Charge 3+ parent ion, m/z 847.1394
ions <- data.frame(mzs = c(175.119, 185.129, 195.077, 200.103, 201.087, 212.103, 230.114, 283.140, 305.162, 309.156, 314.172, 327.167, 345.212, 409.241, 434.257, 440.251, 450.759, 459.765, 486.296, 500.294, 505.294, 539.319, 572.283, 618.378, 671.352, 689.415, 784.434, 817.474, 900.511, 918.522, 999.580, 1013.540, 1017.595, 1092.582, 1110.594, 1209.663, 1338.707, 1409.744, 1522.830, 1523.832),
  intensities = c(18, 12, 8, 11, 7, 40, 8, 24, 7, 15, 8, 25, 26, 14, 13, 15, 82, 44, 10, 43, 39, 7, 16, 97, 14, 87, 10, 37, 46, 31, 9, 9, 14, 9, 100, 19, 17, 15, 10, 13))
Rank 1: [+304.2071]-EALAQTVLAEVPTQLVSYFR
Probability correct: 0.99
Runners-up: none
PTMs: a TMTpro tag on the N-terminus
Molecular formula: C110[13C]7H188N26[15N]2O34
Mass error: -2.1 ppm
Backbone bonds with an ion: 16 of 19
Source protein: Copine-1 (CPNE1, Q99829)
Residues: 495-514
Precursor neutral mass: 2538.396 Da
Residues the ladder does not order: T13-Q14, S17-F19
Identified fragments: 175.119 is y(1) | 572.283 is y(4) | 671.352 is y(5) | 784.434 is y(6) | 1013.540 is y(8) | 1110.594 is y(9) | 1209.663 is y(10) | 1338.707 is y(11) | 1409.744 is y(12) | 1522.830 is y(13) | 434.257 is b(1) | 505.294 is b(2) | 618.378 is b(3) | 689.415 is b(4) | 817.474 is b(5) | 918.522 is b(6) | 1017.595 is b(7) | 305.162 is y(2)-NH3 | 1092.582 is y(9)-H2O | 900.511 is b(6)-H2O | 999.580 is b(7)-H2O | 185.129 is int. AL | 200.103 is int. AQ | 201.087 is int. AE | 212.103 is int. QT-H2O | 230.114 is int. QT | 309.156 is int. PTQ-H2O | 314.172 is int. LAE | 327.167 is int. PTQ | 440.251 is int. PTQL | 539.319 is int. PTQLV | 1523.832 is y(13) isotope

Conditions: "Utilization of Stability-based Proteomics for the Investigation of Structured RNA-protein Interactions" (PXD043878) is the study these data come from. Sample from Homo sapiens. Recorded for this sample: strain: LNCaP; material: nuclear lysate. Proteins were cut into peptides with trypsin. Fragmentation was carried out by HCD, with Orbitrap Exploris 480 as the instrument.